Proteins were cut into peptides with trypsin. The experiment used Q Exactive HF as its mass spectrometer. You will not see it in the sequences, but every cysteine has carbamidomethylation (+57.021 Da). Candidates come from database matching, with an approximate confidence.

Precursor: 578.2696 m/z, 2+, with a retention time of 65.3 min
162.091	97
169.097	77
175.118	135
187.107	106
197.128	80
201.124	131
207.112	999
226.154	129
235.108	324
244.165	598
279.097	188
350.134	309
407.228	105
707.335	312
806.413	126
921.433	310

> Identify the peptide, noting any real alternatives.
- AYDVEGGGYPK (almost certain, 99%)

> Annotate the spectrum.
a2: 207.11
y2-H2O: 226.15
b2: 235.11
y2: 244.17
int YD: 279.10
b3: 350.13
y3: 407.23
y7: 707.34
y9: 921.43

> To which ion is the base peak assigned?
The peak at m/z 207.112 comes from a2, that is, the first 2 residues (AY), charge 1+, minus CO.

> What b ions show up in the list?
b2 and b3.